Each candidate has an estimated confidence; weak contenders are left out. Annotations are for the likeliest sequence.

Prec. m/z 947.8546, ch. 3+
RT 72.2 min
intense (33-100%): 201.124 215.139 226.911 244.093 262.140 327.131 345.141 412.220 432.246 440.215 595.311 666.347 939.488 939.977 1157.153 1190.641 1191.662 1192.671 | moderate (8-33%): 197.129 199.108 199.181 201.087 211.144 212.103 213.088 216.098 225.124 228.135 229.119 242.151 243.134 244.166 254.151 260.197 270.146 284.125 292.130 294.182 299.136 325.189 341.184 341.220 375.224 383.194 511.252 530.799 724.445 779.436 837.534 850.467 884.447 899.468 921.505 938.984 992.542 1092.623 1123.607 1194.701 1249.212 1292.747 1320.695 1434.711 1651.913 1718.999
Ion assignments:
* 262.140 = y2 +DK
* 375.224 = y3 +L
* 432.246 = y4 +G
* 595.311 = y5 +Y
* 666.347 = y6 +A
* 779.436 = y7 +I
* 850.467 = y8 +A
* 921.505 = y9 +A
* 992.542 = y10 +A
* 1190.641 = y12 +PT
* 1434.711 = y14 +N[+0.9840]E
* 1157.153 = y22 2+
* 1192.671 = y23 2+ +A
* 1249.212 = y24 2+ +I
* 244.093 = b3 +DAG
* 345.141 = b4 +T
* 1651.913 = b16
* 327.131 = b4-H2O
* 440.215 = b5-H2O
* 511.252 = b6-H2O
* 216.098 = a3
* 197.129 = TI-H2O internal
* 199.108 = PT internal
* 201.124 = IN[+0.9840]-CO internal
* 215.139 = TI internal
* 228.135 = LN internal
* 229.119 = IN[+0.9840] internal
* 242.151 = IAG internal
* 270.146 = PTA internal
* 292.130 = AYG internal
* 341.184 = PTAA internal
* 412.220 = PTAAA internal
Proposed sequence: DAGTIAGLNVLRIIN[+0.9840]EPTAAAIAYGLDK (strong); alternatively DAGTIAGLN[+0.9840]VLRIINEPTAAAIAYGLDK (very weak)
The doubt is over which residue is modified.
Modified residues: deamidation on N15
Monoisotopic mass: 2840.5284 Da
Mass error: +4.8 ppm
Bond coverage: 15 of 27
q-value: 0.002
Neutral mass: 2840.542 Da
Stretches of unproven order: D1-G3, G7-I14, N15-E16, P17-T18, D27-K28

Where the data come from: Digestion protease: trypsin. Instrument and fragmentation method: Orbitrap Exploris 480, HCD.